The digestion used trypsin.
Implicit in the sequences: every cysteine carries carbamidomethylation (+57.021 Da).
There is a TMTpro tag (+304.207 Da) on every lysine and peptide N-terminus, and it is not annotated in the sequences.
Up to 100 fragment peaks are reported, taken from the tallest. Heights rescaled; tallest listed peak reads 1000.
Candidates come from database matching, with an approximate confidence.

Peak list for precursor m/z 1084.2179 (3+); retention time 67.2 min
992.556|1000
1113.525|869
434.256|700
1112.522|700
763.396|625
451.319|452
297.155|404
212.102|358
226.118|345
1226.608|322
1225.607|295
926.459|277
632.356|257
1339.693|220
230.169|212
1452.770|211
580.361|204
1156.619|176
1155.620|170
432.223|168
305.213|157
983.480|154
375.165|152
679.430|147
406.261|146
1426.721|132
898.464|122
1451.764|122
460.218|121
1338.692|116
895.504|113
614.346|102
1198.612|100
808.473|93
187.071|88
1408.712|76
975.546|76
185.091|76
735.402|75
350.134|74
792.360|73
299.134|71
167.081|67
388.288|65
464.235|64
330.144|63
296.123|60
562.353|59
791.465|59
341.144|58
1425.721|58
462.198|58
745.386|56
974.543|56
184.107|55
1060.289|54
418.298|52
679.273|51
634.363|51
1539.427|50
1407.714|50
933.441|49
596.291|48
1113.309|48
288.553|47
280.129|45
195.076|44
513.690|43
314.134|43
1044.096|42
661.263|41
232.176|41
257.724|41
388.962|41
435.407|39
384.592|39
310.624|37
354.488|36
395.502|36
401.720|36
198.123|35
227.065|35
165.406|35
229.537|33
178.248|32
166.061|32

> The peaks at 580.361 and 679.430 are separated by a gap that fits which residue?
The step is 99.069; valine (V) has residue mass 99.068 and matches it.

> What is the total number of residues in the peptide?
23 amino acid residues.

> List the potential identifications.
  EPTMYGEILSPNYPQAYPSEVEK [high, 99%]

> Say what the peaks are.
992.556,y6+
1113.525,b7+ 13C
434.256,b1+
1112.522,b7+
763.396,b4+
451.319,y1+
297.155,PQA internal
212.102,PN internal
226.118,PQ internal
1226.608,b8+ 13C
1225.607,b8+
926.459,b5+
632.356,b3+
1452.770,y10+ 13C
580.361,y2+
1156.619,y7+ 13C
1155.620,y7+
305.213,tag ion
983.480,b6+
375.165,PNY internal
679.430,y3+
406.261,a1+
898.464,a5+
1451.764,y10+
460.218,YPQA internal
1338.692,b9+
895.504,y5+
614.346,b3-H2O+
808.473,y4+
187.071,GE internal
1408.712,b10-H2O+ 13C
185.091,SP internal
735.402,a4+
350.134,YGE internal
299.134,SPN internal
167.081,SP-H2O internal
296.123,PSE-H2O internal
562.353,y2-H2O+
1425.721,b10+
462.198,SPNY internal
745.386,b4-H2O+
974.543,y6-H2O+
184.107,PN-CO internal
679.273,PTMYGE internal
1407.714,b10-H2O+
314.134,PSE internal
198.123,PQ-CO internal